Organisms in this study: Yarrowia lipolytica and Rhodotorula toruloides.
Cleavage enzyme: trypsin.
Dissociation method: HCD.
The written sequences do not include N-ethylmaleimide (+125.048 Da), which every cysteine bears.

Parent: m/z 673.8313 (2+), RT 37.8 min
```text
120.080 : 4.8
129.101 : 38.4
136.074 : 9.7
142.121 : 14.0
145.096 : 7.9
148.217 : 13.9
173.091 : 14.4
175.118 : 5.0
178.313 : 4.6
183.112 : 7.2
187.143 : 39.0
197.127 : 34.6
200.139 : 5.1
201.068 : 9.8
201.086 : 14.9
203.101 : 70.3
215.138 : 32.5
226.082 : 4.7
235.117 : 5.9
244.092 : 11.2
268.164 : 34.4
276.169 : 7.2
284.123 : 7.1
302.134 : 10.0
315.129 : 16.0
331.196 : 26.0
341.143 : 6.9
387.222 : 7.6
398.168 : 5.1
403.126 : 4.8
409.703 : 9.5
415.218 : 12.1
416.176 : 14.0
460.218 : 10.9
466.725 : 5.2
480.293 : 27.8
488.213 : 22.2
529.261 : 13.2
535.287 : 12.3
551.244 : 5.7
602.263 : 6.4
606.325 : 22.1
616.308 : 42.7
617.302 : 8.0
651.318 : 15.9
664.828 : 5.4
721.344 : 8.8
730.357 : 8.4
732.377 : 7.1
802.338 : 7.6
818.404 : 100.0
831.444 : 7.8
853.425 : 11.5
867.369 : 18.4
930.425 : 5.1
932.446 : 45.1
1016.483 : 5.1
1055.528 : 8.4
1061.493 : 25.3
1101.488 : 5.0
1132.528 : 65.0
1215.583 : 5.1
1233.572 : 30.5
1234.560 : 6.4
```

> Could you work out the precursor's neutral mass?
(m/z − 1.00728) × 2 = 1345.648 Da.

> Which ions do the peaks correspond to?
203.10 y2 +PS, 331.20 y3 +K, 535.29 y5 +GF, 606.33 y6 +A, 721.34 y7 +D, 818.40 y8 +P, 409.70 y8^2, 932.45 y9 +N, 466.73 y9^2, 1061.49 y10 +E, 1132.53 y11 +A, 1233.57 y12 +T, 617.30 y12^2, 215.14 b2 +IT, 415.22 b4 +AE, 529.26 b5 +N, 1016.48 b10, 1215.58 y12-H2O, 197.13 b2-H2O, 268.16 b3-H2O, 187.14 a2, 387.22 a4, 664.83 precursor-H2O^2, 145.10 internal TA-CO, 173.09 internal TA, 201.09 internal AE, 226.08 internal EN-H2O, 244.09 internal EN, 276.17 internal FK, 284.12 internal PDA, 302.13 internal TAE, 315.13 internal AEN, 341.14 internal ENP, 398.17 internal NPDA, 416.18 internal TAEN, 488.21 internal PDAGF, 616.31 internal PDAGFK, 120.08 imm. F

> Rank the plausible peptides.
1) ITAENPDAGFKPS (0.99)

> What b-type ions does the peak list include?
b2, b4, b5 and b10.

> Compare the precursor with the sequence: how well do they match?
Error -2.5 ppm vs. calculated m/z 673.8330.